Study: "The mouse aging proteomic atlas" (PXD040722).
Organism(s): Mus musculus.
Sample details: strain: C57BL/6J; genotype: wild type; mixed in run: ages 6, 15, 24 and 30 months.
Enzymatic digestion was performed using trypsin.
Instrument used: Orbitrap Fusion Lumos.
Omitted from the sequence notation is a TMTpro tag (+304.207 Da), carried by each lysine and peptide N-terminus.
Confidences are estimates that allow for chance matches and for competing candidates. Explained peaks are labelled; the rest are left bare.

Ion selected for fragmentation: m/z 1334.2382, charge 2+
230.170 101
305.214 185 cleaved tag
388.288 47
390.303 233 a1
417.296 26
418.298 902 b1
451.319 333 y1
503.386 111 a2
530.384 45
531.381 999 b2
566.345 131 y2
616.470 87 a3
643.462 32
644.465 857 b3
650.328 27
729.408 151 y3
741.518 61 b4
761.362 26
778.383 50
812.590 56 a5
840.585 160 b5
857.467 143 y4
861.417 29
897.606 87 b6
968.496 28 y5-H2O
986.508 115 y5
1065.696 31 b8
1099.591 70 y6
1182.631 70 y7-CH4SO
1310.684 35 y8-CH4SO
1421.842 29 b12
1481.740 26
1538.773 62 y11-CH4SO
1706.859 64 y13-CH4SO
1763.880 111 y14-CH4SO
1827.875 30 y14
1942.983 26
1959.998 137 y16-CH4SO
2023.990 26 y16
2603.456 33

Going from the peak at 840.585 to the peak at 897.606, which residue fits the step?
Difference 57.021, in line with glycine (G) (residue mass 57.021).

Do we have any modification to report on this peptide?
Affirmative: oxidation on M13.

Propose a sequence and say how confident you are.
LILPVGPAGGNQM[+15.9949]LEQYDK
Confidence: 99%

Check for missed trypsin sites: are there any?
No.

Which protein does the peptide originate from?
Protein-L-isoaspartate(D-aspartate) O-methyltransferase (Pcmt1, P23506), residues 179 to 197.

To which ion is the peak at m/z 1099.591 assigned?
Ion y6 is the peak at m/z 1099.591: the last 6 residues (LEQYDK), charge 1+.